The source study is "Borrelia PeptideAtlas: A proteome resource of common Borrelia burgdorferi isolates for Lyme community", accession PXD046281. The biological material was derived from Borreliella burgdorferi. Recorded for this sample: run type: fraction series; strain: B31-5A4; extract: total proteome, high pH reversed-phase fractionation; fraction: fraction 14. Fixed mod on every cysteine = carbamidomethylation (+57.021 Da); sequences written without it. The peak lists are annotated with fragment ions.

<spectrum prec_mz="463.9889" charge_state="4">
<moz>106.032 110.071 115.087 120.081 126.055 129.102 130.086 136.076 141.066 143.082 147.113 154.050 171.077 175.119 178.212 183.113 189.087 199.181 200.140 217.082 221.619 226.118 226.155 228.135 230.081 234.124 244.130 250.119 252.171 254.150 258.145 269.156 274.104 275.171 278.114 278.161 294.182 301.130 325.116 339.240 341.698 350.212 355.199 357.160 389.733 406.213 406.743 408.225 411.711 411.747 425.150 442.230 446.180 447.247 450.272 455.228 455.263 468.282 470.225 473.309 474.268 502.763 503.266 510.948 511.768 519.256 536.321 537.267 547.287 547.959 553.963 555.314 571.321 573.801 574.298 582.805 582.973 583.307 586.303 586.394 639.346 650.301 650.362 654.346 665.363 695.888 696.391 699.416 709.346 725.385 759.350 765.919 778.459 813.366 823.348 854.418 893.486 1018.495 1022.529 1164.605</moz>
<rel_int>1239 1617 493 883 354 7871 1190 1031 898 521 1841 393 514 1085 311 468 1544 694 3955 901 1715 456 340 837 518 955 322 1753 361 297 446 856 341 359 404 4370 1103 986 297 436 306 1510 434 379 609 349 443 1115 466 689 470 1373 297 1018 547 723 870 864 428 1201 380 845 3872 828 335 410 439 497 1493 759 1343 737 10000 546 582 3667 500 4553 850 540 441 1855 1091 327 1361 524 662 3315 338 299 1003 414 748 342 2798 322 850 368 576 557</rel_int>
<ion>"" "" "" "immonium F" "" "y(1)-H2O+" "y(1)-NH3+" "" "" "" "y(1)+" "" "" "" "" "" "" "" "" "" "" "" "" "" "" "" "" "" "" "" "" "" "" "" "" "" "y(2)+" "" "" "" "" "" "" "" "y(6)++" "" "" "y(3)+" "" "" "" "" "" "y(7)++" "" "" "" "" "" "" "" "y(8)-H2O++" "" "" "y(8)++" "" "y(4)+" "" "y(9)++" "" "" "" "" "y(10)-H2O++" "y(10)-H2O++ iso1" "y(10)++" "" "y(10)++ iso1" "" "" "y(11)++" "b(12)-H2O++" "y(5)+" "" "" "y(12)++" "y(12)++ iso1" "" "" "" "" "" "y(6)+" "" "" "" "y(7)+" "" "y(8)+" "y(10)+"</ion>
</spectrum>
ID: (ac)-SEGM(ox)LIAAEDKNKNFK, probability 0.90
Molecular formula: C79H129N21O28S
Calculated mass: 1851.9037 Da
Matched intensity: 32%
Bonds covered: 12 of 15
Neutral mass: 1851.926 Da
Stretches of unproven order: S1-M4